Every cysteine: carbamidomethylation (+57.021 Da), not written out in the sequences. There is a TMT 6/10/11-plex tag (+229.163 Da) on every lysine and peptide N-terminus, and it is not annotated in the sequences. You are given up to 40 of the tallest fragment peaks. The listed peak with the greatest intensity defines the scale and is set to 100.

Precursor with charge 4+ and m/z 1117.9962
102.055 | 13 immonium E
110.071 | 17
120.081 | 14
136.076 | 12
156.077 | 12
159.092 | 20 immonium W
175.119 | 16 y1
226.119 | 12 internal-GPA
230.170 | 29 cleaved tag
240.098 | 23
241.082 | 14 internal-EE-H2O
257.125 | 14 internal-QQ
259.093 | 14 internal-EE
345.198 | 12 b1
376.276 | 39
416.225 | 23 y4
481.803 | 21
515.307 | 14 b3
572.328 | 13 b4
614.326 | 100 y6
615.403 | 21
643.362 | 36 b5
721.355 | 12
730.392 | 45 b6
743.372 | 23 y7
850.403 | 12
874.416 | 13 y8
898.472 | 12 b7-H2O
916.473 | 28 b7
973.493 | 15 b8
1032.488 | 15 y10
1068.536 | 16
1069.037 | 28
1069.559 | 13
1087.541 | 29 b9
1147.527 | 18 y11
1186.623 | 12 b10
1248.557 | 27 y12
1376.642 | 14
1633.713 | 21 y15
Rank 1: DVAGASWGNVS(ph)GEEEEEEDGPAVLVEQQTDSAMEPTGPSR, probability 90%
Mods: phosphorylation on S11
Chemical formula: C179[13C]4H284N48[15N]O77PS
Precursor mass error: +4.0 ppm
Bonds covered: 18 of 39
Protein match: Guanine nucleotide-binding protein-like 1 (Gnl1, Q6MG06)
Species: Rattus norvegicus
Order not fixed by the main ion series: V2-A3, S11-V25, E26-Q28, S31-A32, P35-T36, G37-S39

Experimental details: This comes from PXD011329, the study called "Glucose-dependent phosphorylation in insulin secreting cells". organism=Rattus norvegicus. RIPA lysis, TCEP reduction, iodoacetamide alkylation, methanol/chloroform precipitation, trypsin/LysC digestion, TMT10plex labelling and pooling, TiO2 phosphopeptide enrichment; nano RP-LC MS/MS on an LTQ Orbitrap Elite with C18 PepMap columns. Sample details: strain: INS-1E; material: cell lysate; medium: Krebs-Ringer bicarbonate HEPES buffer; extract: TiO2 phosphopeptide-enriched; multiplexed conditions: high glucose 16.7 mM and low glucose 2.5 mM at 5, 30 and 60 min. Protease for the digest: trypsin. Instrument = LTQ Orbitrap Elite.